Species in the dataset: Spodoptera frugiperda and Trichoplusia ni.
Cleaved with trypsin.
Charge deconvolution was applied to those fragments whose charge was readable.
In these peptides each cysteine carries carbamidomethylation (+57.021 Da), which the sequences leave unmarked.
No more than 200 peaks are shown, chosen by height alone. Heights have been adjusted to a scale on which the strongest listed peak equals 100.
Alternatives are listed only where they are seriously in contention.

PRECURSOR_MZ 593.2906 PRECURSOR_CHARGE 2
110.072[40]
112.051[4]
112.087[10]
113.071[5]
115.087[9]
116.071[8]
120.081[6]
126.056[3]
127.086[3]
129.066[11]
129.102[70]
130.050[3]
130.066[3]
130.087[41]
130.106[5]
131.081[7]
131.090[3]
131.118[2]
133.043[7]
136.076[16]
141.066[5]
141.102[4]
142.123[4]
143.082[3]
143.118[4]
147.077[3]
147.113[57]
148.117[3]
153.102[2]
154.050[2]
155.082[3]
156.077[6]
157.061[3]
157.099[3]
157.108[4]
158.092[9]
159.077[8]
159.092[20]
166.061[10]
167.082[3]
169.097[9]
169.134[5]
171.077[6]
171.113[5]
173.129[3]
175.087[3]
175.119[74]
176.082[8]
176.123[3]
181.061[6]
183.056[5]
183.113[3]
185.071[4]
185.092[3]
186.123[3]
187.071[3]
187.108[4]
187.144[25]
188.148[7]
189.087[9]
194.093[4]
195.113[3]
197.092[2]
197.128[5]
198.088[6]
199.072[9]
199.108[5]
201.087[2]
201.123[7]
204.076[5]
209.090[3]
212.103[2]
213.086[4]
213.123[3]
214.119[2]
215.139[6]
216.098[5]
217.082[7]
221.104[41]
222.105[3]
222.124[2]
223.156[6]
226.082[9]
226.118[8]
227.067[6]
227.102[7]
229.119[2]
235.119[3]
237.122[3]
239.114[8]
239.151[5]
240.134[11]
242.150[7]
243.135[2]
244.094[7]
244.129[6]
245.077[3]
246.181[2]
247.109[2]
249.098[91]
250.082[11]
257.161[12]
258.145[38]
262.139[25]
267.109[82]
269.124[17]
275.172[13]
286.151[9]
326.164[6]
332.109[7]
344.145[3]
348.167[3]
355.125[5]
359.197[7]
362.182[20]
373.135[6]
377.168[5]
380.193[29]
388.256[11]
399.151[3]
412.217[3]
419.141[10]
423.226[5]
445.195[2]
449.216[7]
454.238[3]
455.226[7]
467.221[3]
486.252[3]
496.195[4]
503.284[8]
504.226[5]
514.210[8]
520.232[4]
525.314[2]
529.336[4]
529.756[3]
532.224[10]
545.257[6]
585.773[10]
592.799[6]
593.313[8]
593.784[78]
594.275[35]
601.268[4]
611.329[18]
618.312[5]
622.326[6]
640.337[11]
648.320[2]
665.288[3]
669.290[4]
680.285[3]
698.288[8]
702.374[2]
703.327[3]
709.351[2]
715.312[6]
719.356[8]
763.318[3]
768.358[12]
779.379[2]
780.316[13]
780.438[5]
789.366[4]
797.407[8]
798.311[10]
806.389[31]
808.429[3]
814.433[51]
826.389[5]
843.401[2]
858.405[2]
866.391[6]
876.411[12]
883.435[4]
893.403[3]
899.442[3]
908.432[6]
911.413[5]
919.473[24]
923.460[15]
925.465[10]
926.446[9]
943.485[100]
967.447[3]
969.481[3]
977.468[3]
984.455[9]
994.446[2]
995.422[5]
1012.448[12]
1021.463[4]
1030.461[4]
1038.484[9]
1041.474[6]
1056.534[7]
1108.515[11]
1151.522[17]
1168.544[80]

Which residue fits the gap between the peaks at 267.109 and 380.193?
The separation is 113.084, consistent with leucine or isoleucine (L/I) at residue mass 113.084.

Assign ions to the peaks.
y1 +K 147.113 | y2 +Q 275.172 | y3 +L 388.256 | y4 +D 503.284 | y5 +D 618.312 | y6 +T 719.356 | y7 +S 806.389 | y8 +L 919.473 | y9 +H 1056.534 | b2 +EH 267.109 | b3 +L 380.193 | b4 +S 467.221 | b8 911.413 | y1-H2O 129.102 | y1-NH3 130.087 | y2-H2O 257.161 | y2-NH3 258.145 | y4-NH3 486.252 | y7-NH3 789.366 | b2-H2O 249.098 | b3-H2O 362.182 | b4-H2O 449.216 | b6-H2O 665.288 | b7-H2O 780.316 | b8-H2O 893.403 | b9-H2O 1021.463 | a2 239.114 | int(TDD) 332.109 | int(DDL) 344.145 | int(STDD) 419.141 | int(TDDL) 445.195 | H immonium 110.072 | y1-NH3 iso1 131.090 | y1 iso1 148.117

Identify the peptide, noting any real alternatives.
1. EHLSTDDLQK | 0.99

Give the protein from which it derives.
Ankyrin repeat domain-containing protein 13C (LOC118262671, A0A2H1V688, Spodoptera frugiperda), residues 276 to 285; number of other genes with the same peptide: 1.